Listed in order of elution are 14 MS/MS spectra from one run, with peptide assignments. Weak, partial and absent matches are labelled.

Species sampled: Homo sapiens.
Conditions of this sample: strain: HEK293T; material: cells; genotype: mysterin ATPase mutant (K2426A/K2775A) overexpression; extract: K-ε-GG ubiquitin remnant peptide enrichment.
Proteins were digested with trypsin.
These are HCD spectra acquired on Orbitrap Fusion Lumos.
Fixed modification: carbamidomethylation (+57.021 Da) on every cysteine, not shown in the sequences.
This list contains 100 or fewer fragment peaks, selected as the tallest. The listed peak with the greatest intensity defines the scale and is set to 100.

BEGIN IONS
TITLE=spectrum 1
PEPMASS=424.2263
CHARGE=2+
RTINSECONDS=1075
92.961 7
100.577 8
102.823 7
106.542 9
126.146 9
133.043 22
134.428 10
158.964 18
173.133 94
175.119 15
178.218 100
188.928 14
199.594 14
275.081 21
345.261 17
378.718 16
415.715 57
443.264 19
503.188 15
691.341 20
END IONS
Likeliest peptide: no confident match
Measured neutral mass: 846.438 Da

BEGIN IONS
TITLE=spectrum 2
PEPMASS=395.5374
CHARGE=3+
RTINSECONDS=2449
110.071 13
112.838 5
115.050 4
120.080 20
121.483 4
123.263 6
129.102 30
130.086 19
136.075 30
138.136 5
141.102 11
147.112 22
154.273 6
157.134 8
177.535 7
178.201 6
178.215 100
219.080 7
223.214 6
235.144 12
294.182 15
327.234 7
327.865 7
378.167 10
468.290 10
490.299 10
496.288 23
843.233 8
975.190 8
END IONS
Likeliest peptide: not identified
Measured neutral mass: 1183.590 Da

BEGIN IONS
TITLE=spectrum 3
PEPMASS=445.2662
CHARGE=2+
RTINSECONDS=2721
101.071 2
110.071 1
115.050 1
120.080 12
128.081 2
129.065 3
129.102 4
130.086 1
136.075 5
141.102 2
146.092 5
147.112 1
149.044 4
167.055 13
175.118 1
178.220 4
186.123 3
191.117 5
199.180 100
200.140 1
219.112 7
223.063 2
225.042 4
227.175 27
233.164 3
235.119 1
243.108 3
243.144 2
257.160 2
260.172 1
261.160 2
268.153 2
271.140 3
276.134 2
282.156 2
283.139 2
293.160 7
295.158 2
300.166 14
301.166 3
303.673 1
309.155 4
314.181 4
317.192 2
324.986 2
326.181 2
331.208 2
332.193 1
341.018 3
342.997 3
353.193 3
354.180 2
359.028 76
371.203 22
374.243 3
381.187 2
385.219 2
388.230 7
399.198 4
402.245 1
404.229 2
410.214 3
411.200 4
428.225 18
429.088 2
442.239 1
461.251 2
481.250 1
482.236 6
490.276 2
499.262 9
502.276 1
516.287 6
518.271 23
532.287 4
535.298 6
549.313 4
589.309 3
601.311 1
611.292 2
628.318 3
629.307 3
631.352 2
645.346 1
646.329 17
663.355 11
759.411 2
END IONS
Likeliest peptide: none found
Measured neutral mass: 888.518 Da

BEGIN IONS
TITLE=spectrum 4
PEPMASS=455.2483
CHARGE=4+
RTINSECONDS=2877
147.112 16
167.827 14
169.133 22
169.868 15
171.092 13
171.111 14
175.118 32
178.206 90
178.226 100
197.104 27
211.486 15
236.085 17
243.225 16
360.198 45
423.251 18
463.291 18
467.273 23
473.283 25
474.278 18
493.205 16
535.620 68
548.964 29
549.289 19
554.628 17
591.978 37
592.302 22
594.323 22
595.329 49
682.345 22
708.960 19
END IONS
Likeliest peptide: not identified
Measured neutral mass: 1816.964 Da

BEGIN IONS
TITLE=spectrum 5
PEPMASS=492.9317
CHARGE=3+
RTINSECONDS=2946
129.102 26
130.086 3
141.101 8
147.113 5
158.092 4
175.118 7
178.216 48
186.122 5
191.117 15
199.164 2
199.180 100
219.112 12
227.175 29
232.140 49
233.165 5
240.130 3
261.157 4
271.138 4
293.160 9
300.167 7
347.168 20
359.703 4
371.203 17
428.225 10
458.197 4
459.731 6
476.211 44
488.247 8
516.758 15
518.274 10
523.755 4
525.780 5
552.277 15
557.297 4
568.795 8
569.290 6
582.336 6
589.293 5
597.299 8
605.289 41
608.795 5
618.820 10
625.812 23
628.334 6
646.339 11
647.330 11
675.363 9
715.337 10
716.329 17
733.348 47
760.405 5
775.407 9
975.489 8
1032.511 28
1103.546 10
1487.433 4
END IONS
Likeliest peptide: no reliable match
Measured neutral mass: 1475.773 Da

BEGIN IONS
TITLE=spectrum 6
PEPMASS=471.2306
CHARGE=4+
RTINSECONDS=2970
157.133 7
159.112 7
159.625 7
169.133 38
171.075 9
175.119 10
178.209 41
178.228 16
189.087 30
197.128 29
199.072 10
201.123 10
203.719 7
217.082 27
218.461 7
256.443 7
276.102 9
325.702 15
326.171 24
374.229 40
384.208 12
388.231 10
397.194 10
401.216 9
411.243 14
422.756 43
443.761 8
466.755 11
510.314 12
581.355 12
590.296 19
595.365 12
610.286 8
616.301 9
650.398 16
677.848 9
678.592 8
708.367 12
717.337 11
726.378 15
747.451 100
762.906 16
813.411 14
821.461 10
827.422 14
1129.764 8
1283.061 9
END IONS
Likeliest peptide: M[Oxidation]SDGLDNEEKPPAPPLR
ID confidence: 60%
Alternative assignments: none in contention
Measured neutral mass: 1880.893 Da
Peak identities: b2-CH4SO at 171.075; y1 at 175.119; y6^2 at 325.702; y7^2 at 374.229; y6 at 650.398; y7 at 747.451

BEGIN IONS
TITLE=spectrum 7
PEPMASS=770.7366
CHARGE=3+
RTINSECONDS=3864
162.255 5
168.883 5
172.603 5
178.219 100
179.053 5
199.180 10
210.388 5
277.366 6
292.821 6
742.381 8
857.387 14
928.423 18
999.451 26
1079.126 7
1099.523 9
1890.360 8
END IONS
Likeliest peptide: none found
Measured neutral mass: 2309.188 Da

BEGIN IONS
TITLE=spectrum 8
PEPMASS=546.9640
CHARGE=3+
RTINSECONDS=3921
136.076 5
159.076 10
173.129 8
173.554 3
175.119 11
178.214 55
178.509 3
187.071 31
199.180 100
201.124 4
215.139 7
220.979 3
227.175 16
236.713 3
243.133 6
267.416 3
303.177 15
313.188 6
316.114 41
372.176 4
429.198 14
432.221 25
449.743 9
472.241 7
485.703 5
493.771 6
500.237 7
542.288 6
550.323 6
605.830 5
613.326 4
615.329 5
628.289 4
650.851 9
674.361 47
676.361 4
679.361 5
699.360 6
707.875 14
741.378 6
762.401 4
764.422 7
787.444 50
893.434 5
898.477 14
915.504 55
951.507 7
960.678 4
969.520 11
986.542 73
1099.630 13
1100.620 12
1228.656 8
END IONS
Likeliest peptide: [Gln->pyro-Glu]-QLELEKQLEK[GG]QR
ID confidence: 65%
Alternative assignments: none in contention
Measured neutral mass: 1637.870 Da
Peak identities: y1 at 175.119; y2 at 303.177; internal ELE at 372.176; y6-NH3^2 at 449.743; internal QLEK[GG] at 613.326; y4 at 674.361; y10-NH3^2 at 699.360; y10^2 at 707.875; y11^2 at 764.422; y5 at 787.444; y6-NH3 at 898.477; y6 at 915.504

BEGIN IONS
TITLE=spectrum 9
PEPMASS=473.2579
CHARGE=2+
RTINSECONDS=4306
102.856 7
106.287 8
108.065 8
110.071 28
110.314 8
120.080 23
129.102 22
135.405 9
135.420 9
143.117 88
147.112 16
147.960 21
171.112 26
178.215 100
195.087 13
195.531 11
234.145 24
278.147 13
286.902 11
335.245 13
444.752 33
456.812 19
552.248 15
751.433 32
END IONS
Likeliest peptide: not identified
Measured neutral mass: 944.501 Da

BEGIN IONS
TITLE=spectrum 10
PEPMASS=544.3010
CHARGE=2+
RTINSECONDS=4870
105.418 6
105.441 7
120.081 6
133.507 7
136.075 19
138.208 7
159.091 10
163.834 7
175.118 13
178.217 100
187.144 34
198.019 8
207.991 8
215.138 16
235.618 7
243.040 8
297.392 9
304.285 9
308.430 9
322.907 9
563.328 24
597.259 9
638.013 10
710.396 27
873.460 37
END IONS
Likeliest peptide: TLYFFIAGR
ID confidence: 90%
Alternative assignments: none in contention
Modifications: none
Source protein: Glycogen [starch] synthase, muscle (GYS1, P13807)
Measured neutral mass: 1086.587 Da
Order taken from the database: T1-L2, F5-G8
Peak identities: immonium F at 120.081; immonium Y at 136.075; y1 at 175.118; a2 at 187.144; b2 at 215.138; y5 at 563.328; y6 at 710.396; y7 at 873.460

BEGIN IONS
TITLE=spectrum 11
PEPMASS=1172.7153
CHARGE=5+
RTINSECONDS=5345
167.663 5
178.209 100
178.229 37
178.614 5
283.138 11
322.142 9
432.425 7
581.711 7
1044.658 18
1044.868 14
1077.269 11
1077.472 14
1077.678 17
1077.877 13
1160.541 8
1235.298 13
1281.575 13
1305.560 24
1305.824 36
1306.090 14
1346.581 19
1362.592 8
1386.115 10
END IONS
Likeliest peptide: no peptide assigned
Measured neutral mass: 5858.540 Da

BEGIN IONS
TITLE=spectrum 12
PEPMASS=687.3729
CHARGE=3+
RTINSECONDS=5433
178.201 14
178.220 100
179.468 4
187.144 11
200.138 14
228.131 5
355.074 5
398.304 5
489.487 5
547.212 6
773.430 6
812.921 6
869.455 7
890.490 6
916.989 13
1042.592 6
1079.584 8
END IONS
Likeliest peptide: NLPLGWDGKPIPYWLYK
ID confidence: 60%
Alternative assignments: none in contention
Measured neutral mass: 2059.097 Da
Peak identities: a2 at 200.138; b2 at 228.131; y6 at 869.455; y15^2 at 916.989; y8 at 1079.584

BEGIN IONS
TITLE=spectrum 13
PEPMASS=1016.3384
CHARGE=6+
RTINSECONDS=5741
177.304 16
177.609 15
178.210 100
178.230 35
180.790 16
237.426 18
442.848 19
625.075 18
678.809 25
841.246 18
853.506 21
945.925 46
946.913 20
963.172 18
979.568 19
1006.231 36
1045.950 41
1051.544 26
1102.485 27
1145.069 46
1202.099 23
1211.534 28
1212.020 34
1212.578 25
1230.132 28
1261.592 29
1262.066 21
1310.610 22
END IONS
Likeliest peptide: none found
Measured neutral mass: 6091.987 Da

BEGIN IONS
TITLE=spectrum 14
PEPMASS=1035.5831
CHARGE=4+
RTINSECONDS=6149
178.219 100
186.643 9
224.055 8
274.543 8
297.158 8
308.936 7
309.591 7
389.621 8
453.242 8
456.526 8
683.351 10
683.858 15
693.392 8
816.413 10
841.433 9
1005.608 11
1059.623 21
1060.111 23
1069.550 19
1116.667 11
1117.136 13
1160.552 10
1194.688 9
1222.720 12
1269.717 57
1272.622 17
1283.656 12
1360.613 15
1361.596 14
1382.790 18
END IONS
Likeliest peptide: unidentified
Measured neutral mass: 4138.303 Da